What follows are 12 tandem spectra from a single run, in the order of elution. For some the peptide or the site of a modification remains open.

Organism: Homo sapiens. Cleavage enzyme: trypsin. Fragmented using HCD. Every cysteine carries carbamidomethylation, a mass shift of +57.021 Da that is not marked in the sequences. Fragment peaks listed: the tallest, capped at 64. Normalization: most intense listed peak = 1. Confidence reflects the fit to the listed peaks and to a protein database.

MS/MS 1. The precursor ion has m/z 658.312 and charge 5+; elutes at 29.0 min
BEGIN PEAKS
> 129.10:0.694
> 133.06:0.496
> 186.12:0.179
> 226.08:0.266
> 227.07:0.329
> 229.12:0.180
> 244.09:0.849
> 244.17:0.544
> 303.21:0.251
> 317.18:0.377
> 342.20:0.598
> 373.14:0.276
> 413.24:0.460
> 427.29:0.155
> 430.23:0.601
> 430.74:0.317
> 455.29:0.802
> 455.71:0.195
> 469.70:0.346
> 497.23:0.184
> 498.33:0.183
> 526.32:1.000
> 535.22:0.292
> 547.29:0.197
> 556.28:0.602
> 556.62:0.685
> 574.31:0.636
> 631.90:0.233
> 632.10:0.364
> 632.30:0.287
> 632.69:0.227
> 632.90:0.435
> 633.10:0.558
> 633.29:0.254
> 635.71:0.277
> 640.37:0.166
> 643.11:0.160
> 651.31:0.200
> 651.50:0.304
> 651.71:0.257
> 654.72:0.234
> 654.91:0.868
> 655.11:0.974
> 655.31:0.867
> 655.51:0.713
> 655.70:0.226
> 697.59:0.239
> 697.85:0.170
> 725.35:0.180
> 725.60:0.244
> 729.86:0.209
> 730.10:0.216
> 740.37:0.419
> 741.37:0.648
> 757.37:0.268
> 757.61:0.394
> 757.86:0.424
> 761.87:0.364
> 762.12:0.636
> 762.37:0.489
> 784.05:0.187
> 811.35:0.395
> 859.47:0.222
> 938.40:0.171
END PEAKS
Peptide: DQEEGKNHMYLFEGKDYSKEPSKEDRK
Estimated confidence: 90%
Explained intensity: 43%
Protein: Chromodomain-helicase-DNA-binding protein 1-like (CHD1L, Q86WJ1)
Position in protein: 564-590
Observed mass: 3286.524 Da
Peaks accounted for: 129.10 (y1-H2O) | 226.08 (b2-H2O) | 227.07 (b2-NH3) | 244.09 (b2) | 303.21 (y2) | 373.14 (b3) | 430.23 (y7(2+)) | 469.70 (b8(2+)) | 535.22 (b9(2+)) | 547.29 (y4) | 556.28 (y14(3+)) | 556.62 (y14(3+) isotope) | 654.91 (precursor-NH3(5+)) | 655.11 (precursor-NH3(5+) isotope) | 655.31 (precursor-NH3(5+) 2nd isotope) | 655.51 (precursor-NH3(5+) 3rd isotope) | 740.37 (y18(3+)) | 741.37 (y12(2+)) | 784.05 (y19(3+)) | 811.35 (b13(2+)) | 859.47 (y7) | 938.40 (b8)

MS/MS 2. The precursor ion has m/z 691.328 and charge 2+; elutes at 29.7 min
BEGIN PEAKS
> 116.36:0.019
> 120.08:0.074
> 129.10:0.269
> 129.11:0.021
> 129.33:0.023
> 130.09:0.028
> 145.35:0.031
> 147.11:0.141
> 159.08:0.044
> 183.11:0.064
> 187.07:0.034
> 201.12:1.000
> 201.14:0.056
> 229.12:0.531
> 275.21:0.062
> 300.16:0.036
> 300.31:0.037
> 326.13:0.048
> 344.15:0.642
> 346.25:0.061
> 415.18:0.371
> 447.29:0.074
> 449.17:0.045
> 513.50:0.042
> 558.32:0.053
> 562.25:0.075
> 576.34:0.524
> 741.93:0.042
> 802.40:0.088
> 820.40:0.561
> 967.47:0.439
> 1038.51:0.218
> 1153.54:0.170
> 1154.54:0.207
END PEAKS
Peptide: DLDAFEN(+0.98)ETAKK
Estimated confidence: 99%
Explained intensity: 94%
Protein: Chromodomain-helicase-DNA-binding protein 1-like (CHD1L, Q86WJ1)
Position in protein: 297-308
Observed mass: 1380.641 Da
Peaks accounted for: 120.08 (immonium F) | 129.10 (y1-H2O) | 130.09 (y1-NH3) | 147.11 (y1) | 159.08 (internal-DA-CO) | 187.07 (internal-DA) | 201.12 (a2) | 229.12 (b2) | 275.21 (y2) | 300.16 (internal-LDA) | 326.13 (b3-H2O) | 344.15 (b3) | 346.25 (y3) | 415.18 (b4) | 447.29 (y4) | 558.32 (y5-H2O) | 562.25 (b5) | 576.34 (y5) | 802.40 (y7-H2O) | 820.40 (y7) | 967.47 (y8) | 1038.51 (y9) | 1153.54 (y10) | 1154.54 (y10 isotope)

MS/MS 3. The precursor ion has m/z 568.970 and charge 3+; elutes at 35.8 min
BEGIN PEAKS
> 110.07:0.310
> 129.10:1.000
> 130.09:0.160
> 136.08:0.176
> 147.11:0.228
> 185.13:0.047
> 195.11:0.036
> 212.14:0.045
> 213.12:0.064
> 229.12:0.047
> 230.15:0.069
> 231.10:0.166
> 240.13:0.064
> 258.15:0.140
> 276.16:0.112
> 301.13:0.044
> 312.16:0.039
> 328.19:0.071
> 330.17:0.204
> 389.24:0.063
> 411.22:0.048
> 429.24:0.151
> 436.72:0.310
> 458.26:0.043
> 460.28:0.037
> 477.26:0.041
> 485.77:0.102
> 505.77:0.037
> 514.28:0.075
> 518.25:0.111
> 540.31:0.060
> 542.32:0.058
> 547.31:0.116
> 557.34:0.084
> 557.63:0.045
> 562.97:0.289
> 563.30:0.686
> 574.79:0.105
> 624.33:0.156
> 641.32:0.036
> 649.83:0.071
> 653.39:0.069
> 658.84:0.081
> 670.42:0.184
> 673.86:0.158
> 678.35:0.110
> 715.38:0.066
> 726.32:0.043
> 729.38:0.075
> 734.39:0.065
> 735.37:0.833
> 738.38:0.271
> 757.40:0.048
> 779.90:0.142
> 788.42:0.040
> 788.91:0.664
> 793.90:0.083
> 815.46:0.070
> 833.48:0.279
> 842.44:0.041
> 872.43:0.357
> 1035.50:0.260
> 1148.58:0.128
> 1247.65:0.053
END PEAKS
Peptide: KTEVVIYHGMSALQ(+0.98)K
Estimated confidence: 99%
Explained intensity: 94%
Protein: Chromodomain-helicase-DNA-binding protein 1-like (CHD1L, Q86WJ1)
Position in protein: 273-287
Observed mass: 1703.888 Da
Peaks accounted for: 110.07 (immonium H) | 129.10 (y1-H2O) | 130.09 (y1-NH3) | 136.08 (immonium Y) | 147.11 (y1) | 185.13 (internal-AL) | 212.14 (b2-H2O) | 213.12 (b2-NH3) | 229.12 (internal-EV) | 230.15 (b2) | 231.10 (internal-TE) | 258.15 (y2-H2O) | 276.16 (y2) | 301.13 (internal-YH) | 312.16 (internal-TEV-H2O) | 328.19 (internal-EVV) | 330.17 (internal-TEV) | 389.24 (y3) | 429.24 (internal-TEVV) | 436.72 (y8(2+)) | 458.26 (b4) | 460.28 (y4) | 477.26 (b8-NH3(2+)) | 485.77 (b8(2+)) | 505.77 (b9-NH3(2+)) | 514.28 (b9(2+)) | 518.25 (y9(2+)) | 540.31 (b5-NH3) | 547.31 (y5) | 557.34 (b5) | 562.97 (precursor-H2O(3+)) | 563.30 (precursor-NH3(3+)) | 574.79 (y10(2+)) | 624.33 (y11(2+)) | 649.83 (b12-H2O(2+)) | 653.39 (b6-NH3) | 658.84 (b12(2+)) | 670.42 (b6) | 673.86 (y12(2+)) | 678.35 (y6) | 715.38 (b13(2+)) | 729.38 (y13-H2O(2+)) | 735.37 (y7) | 738.38 (y13(2+)) | 779.90 (b14(2+)) | 788.91 (y14(2+)) | 815.46 (b7-H2O) | 833.48 (b7) | 872.43 (y8) | 1035.50 (y9) | 1148.58 (y10) | 1247.65 (y11)

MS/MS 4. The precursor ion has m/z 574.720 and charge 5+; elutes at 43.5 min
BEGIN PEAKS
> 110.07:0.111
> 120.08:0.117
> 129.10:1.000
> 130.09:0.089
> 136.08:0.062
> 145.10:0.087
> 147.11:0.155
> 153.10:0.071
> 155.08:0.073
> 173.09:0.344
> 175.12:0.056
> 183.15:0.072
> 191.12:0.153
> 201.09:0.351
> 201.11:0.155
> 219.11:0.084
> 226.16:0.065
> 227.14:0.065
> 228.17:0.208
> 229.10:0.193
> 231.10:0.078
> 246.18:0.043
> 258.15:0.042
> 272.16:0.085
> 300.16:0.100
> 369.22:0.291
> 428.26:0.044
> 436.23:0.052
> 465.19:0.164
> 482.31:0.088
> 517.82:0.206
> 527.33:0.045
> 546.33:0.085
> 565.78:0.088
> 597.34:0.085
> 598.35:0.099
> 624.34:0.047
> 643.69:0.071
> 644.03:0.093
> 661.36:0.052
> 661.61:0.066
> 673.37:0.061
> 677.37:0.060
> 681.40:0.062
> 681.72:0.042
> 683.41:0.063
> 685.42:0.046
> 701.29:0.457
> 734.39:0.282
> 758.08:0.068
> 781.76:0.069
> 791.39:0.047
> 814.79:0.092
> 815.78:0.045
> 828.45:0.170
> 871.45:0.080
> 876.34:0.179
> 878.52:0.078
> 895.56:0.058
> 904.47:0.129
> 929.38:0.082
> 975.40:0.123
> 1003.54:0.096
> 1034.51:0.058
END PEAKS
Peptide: VKAEVATELPKKTEVVIYHGMSALQK
Estimated confidence: 90%
Explained intensity: 43%
Protein: Chromodomain-helicase-DNA-binding protein 1-like (CHD1L, Q86WJ1)
Position in protein: 262-287
Observed mass: 2868.564 Da
Peaks accounted for: 110.07 (immonium H) | 129.10 (y1-H2O) | 130.09 (y1-NH3) | 136.08 (immonium Y) | 147.11 (y1) | 228.17 (b2) | 258.15 (y2-NH3) | 272.16 (internal-VAT) | 300.16 (internal-AEV) | 436.23 (y8(2+)) | 527.33 (b5) | 546.33 (y5) | 565.78 (y10-NH3(2+)) | 598.35 (b6) | 643.69 (y17(3+)) | 644.03 (y17(3+) isotope) | 673.37 (y12(2+)) | 677.37 (y6) | 681.40 (y18(3+)) | 734.39 (y7) | 758.08 (y20(3+)) | 781.76 (y21(3+)) | 814.79 (y22(3+)) | 828.45 (b8) | 871.45 (y8) | 1034.51 (y9)

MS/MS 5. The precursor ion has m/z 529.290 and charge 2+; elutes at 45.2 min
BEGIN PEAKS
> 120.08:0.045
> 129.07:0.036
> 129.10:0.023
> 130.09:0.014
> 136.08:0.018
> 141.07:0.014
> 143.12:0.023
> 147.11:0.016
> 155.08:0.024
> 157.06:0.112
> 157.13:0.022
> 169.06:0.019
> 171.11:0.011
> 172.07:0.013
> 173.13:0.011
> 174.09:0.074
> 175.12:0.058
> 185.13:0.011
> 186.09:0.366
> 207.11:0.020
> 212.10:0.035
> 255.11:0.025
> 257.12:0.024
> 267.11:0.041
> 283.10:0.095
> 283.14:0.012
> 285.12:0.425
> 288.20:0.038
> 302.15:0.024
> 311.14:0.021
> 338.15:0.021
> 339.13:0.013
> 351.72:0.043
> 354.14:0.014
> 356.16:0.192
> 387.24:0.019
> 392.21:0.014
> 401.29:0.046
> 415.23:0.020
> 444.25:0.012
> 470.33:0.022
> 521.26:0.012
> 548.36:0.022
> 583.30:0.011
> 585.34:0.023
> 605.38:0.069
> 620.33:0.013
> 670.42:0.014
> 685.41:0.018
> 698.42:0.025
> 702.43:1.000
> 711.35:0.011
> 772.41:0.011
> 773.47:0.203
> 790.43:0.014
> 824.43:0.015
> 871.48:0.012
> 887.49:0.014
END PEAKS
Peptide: (+42.01)-GGQAPGFLLR
Estimated confidence: 90%
Explained intensity: 80%
Protein: Chromodomain-helicase-DNA-binding protein 1-like (CHD1L, Q86WJ1)
Position in protein: 10-19
Observed mass: 1056.565 Da
Peaks accounted for: 120.08 (immonium F) | 129.07 (a2) | 155.08 (internal-PG) | 157.06 (b2) | 175.12 (y1) | 186.09 (internal-GQ) | 257.12 (a3) | 267.11 (b3-H2O) | 285.12 (b3) | 288.20 (y2) | 302.15 (internal-PGF) | 338.15 (b4-H2O) | 339.13 (b4-NH3) | 351.72 (y6(2+)) | 356.16 (b4) | 387.24 (y7(2+)) | 401.29 (y3) | 415.23 (internal-PGFL) | 548.36 (y4) | 605.38 (y5) | 685.41 (y6-NH3) | 702.43 (y6) | 773.47 (y7)

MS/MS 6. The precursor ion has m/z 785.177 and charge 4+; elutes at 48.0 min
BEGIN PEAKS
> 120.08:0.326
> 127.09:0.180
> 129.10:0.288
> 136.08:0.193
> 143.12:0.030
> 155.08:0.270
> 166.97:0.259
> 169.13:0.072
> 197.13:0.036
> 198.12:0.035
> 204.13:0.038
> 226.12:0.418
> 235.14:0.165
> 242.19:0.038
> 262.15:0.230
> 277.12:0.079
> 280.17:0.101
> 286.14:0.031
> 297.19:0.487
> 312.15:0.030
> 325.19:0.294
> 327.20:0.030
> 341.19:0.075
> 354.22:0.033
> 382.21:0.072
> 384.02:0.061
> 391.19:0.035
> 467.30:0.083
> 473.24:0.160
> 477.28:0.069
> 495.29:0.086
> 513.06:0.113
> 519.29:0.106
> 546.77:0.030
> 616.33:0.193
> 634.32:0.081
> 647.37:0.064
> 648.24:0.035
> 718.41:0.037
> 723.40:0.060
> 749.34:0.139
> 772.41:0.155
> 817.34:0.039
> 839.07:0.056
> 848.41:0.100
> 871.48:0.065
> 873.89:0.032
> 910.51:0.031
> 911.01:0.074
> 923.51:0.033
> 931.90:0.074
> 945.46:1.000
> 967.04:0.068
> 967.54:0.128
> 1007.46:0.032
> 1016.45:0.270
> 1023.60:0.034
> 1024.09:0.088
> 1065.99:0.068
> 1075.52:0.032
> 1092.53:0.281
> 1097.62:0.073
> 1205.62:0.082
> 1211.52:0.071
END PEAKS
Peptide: KIYELAGKM(+15.99)KDLSLGGVLLFPVDDKESR
Estimated confidence: 90%
Explained intensity: 40%
Protein: Chromodomain-helicase-DNA-binding protein 1-like (CHD1L, Q86WJ1)
Position in protein: 764-791
Observed mass: 3136.679 Da
Peaks accounted for: 120.08 (immonium F) | 136.08 (immonium Y) | 242.19 (b2) | 262.15 (y2) | 312.15 (internal-PVD) | 327.20 (internal-LGGV) | 391.19 (y3) | 473.24 (y8(2+)) | 519.29 (y4) | 546.77 (y9(2+)) | 634.32 (y5) | 647.37 (b5) | 718.41 (b6) | 749.34 (y6) | 848.41 (y7) | 910.51 (b17(2+)) | 945.46 (y8) | 967.04 (b18(2+)) | 967.54 (b18(2+) isotope) | 1023.60 (b19(2+)) | 1075.52 (y9-NH3) | 1092.53 (y9) | 1205.62 (y10)

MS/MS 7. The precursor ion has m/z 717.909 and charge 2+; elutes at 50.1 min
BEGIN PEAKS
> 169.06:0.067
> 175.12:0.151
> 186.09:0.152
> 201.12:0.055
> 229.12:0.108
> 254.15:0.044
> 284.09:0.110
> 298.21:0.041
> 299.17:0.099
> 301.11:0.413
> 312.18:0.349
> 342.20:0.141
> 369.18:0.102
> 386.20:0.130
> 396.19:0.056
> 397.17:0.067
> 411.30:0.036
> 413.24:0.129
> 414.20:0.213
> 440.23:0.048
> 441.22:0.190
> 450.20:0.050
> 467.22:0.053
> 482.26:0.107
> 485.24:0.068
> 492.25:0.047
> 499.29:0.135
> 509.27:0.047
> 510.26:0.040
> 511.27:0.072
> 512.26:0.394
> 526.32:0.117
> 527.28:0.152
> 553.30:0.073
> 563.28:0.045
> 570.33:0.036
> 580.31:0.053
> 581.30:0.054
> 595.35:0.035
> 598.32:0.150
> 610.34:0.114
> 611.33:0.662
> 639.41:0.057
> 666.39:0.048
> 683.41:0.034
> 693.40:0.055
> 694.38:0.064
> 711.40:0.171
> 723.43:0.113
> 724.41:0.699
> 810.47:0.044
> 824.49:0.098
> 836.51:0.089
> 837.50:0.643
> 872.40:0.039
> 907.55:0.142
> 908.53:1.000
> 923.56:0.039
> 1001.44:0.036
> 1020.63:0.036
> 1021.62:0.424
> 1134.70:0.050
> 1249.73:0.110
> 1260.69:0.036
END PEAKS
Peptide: GQDLLALIVAQ(+0.98)HR
Estimated confidence: 99%
Explained intensity: 82%
Protein: Chromodomain-helicase-DNA-binding protein 1-like (CHD1L, Q86WJ1)
Position in protein: 794-806
Observed mass: 1433.803 Da
Peaks accounted for: 169.06 (b2-NH3) | 175.12 (y1) | 186.09 (b2) | 201.12 (internal-DL-CO) | 229.12 (internal-DL) | 284.09 (b3-NH3) | 298.21 (internal-LLA) | 301.11 (b3) | 312.18 (y2) | 342.20 (internal-DLL) | 386.20 (a4) | 396.19 (b4-H2O) | 397.17 (b4-NH3) | 411.30 (internal-LLAL) | 413.24 (internal-DLLA) | 414.20 (b4) | 441.22 (y3) | 499.29 (a5) | 509.27 (b5-H2O) | 510.26 (b5-NH3) | 512.26 (y4) | 527.28 (b5) | 570.33 (a6) | 580.31 (b6-H2O) | 581.30 (b6-NH3) | 598.32 (b6) | 611.33 (y5) | 683.41 (a7) | 693.40 (b7-H2O) | 694.38 (b7-NH3) | 711.40 (b7) | 724.41 (y6) | 824.49 (b8) | 837.50 (y7) | 908.53 (y8) | 923.56 (b9) | 1021.62 (y9) | 1134.70 (y10) | 1249.73 (y11) | 1260.69 (b12)

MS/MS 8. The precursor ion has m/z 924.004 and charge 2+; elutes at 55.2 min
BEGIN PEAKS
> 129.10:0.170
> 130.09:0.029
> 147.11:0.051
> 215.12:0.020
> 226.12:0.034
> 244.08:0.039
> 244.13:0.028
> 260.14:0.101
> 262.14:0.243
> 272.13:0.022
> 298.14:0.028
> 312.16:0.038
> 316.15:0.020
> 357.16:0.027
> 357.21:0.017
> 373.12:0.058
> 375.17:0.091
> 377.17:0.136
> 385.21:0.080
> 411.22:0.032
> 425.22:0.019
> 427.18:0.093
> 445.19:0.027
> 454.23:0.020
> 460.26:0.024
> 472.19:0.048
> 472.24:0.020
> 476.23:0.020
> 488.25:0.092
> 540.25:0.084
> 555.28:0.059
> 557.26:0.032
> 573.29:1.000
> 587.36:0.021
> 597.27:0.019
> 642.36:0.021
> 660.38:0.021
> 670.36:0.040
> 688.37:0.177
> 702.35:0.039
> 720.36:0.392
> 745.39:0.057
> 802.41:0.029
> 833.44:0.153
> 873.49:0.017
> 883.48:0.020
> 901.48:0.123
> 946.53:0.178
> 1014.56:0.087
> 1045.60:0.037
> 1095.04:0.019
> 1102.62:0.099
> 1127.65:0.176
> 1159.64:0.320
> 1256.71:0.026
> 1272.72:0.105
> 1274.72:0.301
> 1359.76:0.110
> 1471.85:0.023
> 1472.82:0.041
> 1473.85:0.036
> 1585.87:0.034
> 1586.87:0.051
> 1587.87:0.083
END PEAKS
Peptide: MKDLSLGGVLLFPVDDK
Estimated confidence: 99%
Explained intensity: 87%
Protein: Chromodomain-helicase-DNA-binding protein 1-like (CHD1L, Q86WJ1)
Position in protein: 772-788
Observed mass: 1845.993 Da
Peaks accounted for: 129.10 (y1-H2O) | 130.09 (y1-NH3) | 147.11 (y1) | 244.13 (y2-H2O) | 260.14 (b2) | 262.14 (y2) | 298.14 (internal-DLS-H2O) | 312.16 (internal-PVD) | 316.15 (internal-DLS) | 357.16 (b3-H2O) | 357.21 (internal-KDL) | 375.17 (b3) | 377.17 (y3) | 427.18 (internal-PVDD) | 460.26 (a4) | 476.23 (y4) | 488.25 (b4) | 555.28 (y5-H2O) | 573.29 (y5) | 660.38 (a6) | 670.36 (b6-H2O) | 688.37 (b6) | 702.35 (y6-H2O) | 720.36 (y6) | 745.39 (b7) | 802.41 (b8) | 833.44 (y7) | 873.49 (a9) | 883.48 (b9-H2O) | 901.48 (b9) | 946.53 (y8) | 1014.56 (b10) | 1045.60 (y9) | 1102.62 (y10) | 1127.65 (b11) | 1159.64 (y11) | 1256.71 (b12-H2O) | 1272.72 (y12) | 1274.72 (b12) | 1359.76 (y13) | 1585.87 (b15) | 1586.87 (b15 isotope) | 1587.87 (y15)

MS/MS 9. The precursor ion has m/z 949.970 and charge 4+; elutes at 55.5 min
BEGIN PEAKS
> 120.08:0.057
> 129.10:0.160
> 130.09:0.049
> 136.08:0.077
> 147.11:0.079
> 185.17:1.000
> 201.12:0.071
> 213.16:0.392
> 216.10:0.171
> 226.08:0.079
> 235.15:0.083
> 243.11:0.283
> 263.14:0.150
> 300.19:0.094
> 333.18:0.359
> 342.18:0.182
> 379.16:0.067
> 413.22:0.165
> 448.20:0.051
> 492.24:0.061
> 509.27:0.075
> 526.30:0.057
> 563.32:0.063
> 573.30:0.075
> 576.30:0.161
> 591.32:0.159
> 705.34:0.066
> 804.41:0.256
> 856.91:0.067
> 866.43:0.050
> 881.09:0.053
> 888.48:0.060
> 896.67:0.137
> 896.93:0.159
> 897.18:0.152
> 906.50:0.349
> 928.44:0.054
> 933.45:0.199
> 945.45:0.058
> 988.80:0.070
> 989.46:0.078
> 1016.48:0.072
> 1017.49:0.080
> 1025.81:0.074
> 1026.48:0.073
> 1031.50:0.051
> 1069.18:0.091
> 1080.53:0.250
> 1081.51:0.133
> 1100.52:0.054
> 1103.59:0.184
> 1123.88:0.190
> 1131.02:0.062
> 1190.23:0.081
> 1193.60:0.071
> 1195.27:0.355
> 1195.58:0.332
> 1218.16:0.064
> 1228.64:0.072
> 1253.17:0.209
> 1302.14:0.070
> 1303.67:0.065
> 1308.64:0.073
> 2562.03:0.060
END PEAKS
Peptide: VISQYLQSTHAPTHSDYTMTLLDLFEVEKDGEK via the M+1 peak
Estimated confidence: 90%
Explained intensity: 51%
Protein: Poly [ADP-ribose] polymerase 2 (PARP2, Q9UGN5)
Position in protein: 381-413
Observed mass: 3795.851 Da (M+1 peak)
Peaks accounted for: 120.08 (immonium F) | 129.10 (y1-H2O) | 130.09 (y1-NH3) | 136.08 (immonium Y) | 147.11 (y1) | 185.17 (a2) | 201.12 (internal-IS) | 213.16 (b2) | 216.10 (internal-SQ) | 300.19 (b3) | 333.18 (y3) | 379.16 (internal-SQY) | 448.20 (y4) | 492.24 (internal-ISQY) | 563.32 (a5) | 573.30 (b5-H2O) | 576.30 (y5) | 591.32 (b5) | 705.34 (y6) | 804.41 (y7) | 933.45 (y8) | 945.45 (precursor-NH3(4+)) | 988.80 (y26(3+)) | 1031.50 (y27(3+)) | 1069.18 (y28(3+)) | 1080.53 (y9) | 1193.60 (y10) | 1228.64 (b11) | 1302.14 (b23(2+)) | 1308.64 (y11)

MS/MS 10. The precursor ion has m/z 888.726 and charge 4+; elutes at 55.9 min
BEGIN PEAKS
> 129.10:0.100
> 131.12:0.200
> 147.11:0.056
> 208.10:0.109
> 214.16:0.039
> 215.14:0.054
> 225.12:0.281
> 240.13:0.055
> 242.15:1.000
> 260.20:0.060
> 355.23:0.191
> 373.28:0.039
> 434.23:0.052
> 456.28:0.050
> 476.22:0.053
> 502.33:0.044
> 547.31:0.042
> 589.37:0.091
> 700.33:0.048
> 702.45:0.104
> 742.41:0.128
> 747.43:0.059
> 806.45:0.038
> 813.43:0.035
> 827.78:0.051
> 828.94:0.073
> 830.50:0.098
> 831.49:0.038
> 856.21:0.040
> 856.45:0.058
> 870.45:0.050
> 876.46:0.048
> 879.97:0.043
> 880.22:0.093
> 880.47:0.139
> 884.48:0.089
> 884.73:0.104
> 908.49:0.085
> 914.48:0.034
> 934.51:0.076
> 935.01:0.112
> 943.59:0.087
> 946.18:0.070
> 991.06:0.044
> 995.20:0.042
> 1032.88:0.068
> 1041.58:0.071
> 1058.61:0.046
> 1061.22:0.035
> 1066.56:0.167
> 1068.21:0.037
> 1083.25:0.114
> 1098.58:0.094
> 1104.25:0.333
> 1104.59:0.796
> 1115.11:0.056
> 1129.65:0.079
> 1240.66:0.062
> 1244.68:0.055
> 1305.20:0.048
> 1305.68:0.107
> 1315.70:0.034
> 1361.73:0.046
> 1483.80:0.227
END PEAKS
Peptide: LQLTNM(+15.99)IIEGGHFTLGAQKPAADADLQLSEILK
Estimated confidence: 99%
Explained intensity: 73%
Protein: Chromodomain-helicase-DNA-binding protein 1-like (CHD1L, Q86WJ1)
Position in protein: 487-519
Observed mass: 3550.875 Da
Peaks accounted for: 129.10 (y1-H2O) | 147.11 (y1) | 214.16 (a2) | 215.14 (internal-LT) | 225.12 (b2-NH3) | 240.13 (internal-PAA) | 242.15 (b2) | 260.20 (y2) | 355.23 (b3) | 373.28 (y3) | 456.28 (b4) | 476.22 (internal-LTNM(+15.99)) | 502.33 (y4) | 700.33 (b6-NH3) | 702.45 (y6) | 742.41 (y14(2+)) | 806.45 (y15(2+)) | 813.43 (b7-NH3) | 830.50 (y7) | 884.48 (precursor-NH3(4+)) | 884.73 (precursor-NH3(4+) isotope) | 934.51 (y18(2+)) | 935.01 (y18(2+) isotope) | 943.59 (y8) | 991.06 (y19(2+)) | 1032.88 (y29(3+)) | 1041.58 (y20(2+)) | 1058.61 (y9) | 1066.56 (y30(3+)) | 1104.25 (y31(3+)) | 1104.59 (y31(3+) isotope) | 1115.11 (y21(2+)) | 1129.65 (y10) | 1240.66 (y24(2+)) | 1244.68 (y11) | 1361.73 (y26(2+)) | 1483.80 (y14)

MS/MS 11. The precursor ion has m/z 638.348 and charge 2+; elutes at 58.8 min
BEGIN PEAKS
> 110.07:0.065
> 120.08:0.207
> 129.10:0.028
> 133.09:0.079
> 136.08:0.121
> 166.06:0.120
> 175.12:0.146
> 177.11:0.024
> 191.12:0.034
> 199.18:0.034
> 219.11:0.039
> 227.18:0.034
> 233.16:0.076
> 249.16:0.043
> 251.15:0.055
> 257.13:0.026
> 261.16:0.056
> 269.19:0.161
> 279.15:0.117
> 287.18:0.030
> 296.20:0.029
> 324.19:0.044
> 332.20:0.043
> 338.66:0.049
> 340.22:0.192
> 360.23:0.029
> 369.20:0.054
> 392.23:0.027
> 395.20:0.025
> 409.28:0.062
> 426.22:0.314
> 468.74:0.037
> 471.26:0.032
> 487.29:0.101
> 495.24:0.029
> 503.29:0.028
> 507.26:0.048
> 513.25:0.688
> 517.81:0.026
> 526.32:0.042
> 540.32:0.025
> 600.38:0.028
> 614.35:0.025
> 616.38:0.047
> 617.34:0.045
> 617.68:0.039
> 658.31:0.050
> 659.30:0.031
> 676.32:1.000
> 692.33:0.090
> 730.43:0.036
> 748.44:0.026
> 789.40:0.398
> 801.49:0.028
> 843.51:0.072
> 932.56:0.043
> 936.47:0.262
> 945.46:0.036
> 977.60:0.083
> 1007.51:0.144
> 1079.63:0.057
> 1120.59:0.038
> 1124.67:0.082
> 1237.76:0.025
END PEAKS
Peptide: (+42.01)-LLAFLYSGGHR
Estimated confidence: 99%
Explained intensity: 72%
Protein: Chromodomain-helicase-DNA-binding protein 1-like (CHD1L, Q86WJ1)
Position in protein: 355-365
Observed mass: 1274.681 Da
Peaks accounted for: 110.07 (immonium H) | 120.08 (immonium F) | 136.08 (immonium Y) | 175.12 (y1) | 191.12 (internal-AF-CO) | 219.11 (internal-AF) | 233.16 (internal-FL-CO) | 257.13 (y5(2+)) | 261.16 (internal-FL) | 269.19 (b2) | 332.20 (internal-LAF) | 338.66 (y6(2+)) | 340.22 (b3) | 369.20 (y3) | 395.20 (y7(2+)) | 426.22 (y4) | 468.74 (y8(2+)) | 487.29 (b4) | 495.24 (y5-H2O) | 513.25 (y5) | 600.38 (b5) | 658.31 (y6-H2O) | 676.32 (y6) | 789.40 (y7) | 936.47 (y8) | 1007.51 (y9) | 1120.59 (y10)

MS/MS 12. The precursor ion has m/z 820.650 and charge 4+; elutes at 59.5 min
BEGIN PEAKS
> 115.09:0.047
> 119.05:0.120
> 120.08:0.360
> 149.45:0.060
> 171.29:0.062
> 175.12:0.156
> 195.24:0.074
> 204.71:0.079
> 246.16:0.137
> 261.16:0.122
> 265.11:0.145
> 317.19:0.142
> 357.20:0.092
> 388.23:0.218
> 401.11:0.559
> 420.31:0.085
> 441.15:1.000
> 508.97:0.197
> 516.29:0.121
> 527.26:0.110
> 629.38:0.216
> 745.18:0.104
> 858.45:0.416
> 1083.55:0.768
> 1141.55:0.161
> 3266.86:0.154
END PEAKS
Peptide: AGGVGMNLTAADTVIFVDSDFNPQNDLQAAAR via the M+1 peak
Estimated confidence: 80%
Other candidates: AGGVGMNLTAADTVIFVDSDFN(+0.98)PQNDLQAAAR (5%)
Protein: Chromodomain-helicase-DNA-binding protein 1-like (CHD1L, Q86WJ1)
Position in protein: 423-454
Observed mass: 3278.571 Da (M+1 peak)
Peaks accounted for (best match): 120.08 (immonium F) | 175.12 (y1) | 246.16 (y2) | 261.16 (internal-IF) | 317.19 (y3) | 388.23 (y4) | 516.29 (y5) | 629.38 (y6) | 858.45 (y8) | 1083.55 (y10) | 1141.55 (b13-H2O)